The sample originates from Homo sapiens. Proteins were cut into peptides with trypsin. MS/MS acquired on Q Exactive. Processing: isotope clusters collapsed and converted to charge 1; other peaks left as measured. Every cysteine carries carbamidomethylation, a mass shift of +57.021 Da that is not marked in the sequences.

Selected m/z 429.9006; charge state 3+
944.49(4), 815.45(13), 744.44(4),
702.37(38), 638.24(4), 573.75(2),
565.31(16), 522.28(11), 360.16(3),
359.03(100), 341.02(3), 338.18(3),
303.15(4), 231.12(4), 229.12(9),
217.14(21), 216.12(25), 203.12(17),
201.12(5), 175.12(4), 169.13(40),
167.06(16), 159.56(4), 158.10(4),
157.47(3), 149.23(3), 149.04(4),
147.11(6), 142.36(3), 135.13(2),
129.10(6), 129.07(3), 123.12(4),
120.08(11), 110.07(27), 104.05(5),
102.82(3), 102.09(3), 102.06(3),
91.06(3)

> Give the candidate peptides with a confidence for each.
LMVELHNLYR (prob. 99%)

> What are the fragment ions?
102.06 -> immonium E | 104.05 -> immonium M | 110.07 -> immonium H | 175.12 -> y1 | 217.14 -> a2 | 338.18 -> y2 | 360.16 -> internal-MVE | 522.28 -> y8^2 | 565.31 -> y4 | 702.37 -> y5 | 815.45 -> y6 | 944.49 -> y7

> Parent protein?
Peptidase inhibitor 16 (PI16, Q6UXB8), residues 35 to 44.